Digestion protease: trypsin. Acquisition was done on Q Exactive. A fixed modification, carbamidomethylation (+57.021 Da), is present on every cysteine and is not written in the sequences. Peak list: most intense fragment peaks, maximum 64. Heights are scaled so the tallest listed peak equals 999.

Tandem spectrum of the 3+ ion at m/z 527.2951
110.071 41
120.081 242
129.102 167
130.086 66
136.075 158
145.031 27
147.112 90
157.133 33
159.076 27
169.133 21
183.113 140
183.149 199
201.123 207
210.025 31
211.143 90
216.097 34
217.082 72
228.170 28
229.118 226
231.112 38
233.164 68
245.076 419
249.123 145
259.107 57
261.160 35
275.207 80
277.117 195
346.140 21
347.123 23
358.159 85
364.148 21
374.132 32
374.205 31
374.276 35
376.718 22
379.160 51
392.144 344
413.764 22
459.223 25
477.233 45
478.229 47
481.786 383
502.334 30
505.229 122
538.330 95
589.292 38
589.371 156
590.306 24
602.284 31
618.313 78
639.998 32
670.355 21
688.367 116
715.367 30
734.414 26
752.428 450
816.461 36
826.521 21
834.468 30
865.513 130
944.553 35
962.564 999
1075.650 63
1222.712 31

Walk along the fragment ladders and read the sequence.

The 3+ precursor ion, m/z 527.2951, has neutral mass 1578.863 Da.

y ladder, read from the C-terminal end, beginning with water plus a proton (19.018):
y1 147.112: +128.094 = K
y2 275.207: +128.095 = K
y3 374.276: +99.069 = V
y4 502.334: +128.058 = Q
y5 589.371: +87.037 = S
y6 752.428: +163.057 = Y
y7 865.513: +113.085 = L/I
y8 962.564: +97.051 = P
y9 1075.650: +113.086 = L/I
y10 1222.712: +147.062 = F
From the last y ion to the whole peptide (MH+): 357.16 = a gap, not read here

b ions read from the N-terminal end; the starting point is a proton (1.007):
b2 229.118: +228.111 = a gap (could be D + L/I, or E + V, or M + P, in either order)
b3 358.159: +129.041 = E
b4 505.229: +147.070 = F
b5 618.313: +113.084 = L/I
b6 715.367: +97.054 = P

What the steps support is [gap 228.111]EFLPLYSQVKK; they leave the rest open. Each L may be isoleucine.

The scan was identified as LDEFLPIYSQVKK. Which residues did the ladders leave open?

LD accounts for the 228.111 gap (calc. 228.111).
The peptide's calculated mass is 1578.866 Da.

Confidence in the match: 99%
What each peak is: {"y1": 147.112, "y2": 275.207, "y3": 374.276, "y4": 502.334, "y5": 589.371, "y6": 752.428, "y6²⁺": 376.718, "y7": 865.513, "y8": 962.564, "y8²⁺": 481.786, "y9": 1075.650, "y9²⁺": 538.330, "y10": 1222.712, "b2": 229.118, "b3": 358.159, "b4": 505.229, "b5": 618.313, "b6": 715.367, "y1-H2O": 129.102, "y1-NH3": 130.086, "y6-H2O": 734.414, "y8-H2O": 944.553, "a2": 201.123, "a4": 477.233, "internal-LP-CO": 183.149, "internal-LP": 211.143, "internal-SQ": 216.097, "internal-DE-CO": 217.082, "internal-VK": 228.170, "internal-FL-CO": 233.164, "internal-DE": 245.076, "internal-EF-CO": 249.123, "internal-EF-H2O": 259.107, "internal-FL": 261.160, "internal-EF": 277.117, "internal-DEF-H2O": 374.132, "internal-PIY": 374.205, "internal-YSQ": 379.160, "internal-DEF": 392.144, "internal-YSQV": 478.229, "internal-PIYSQV": 688.367, "immonium F": 120.081, "immonium Y": 136.075}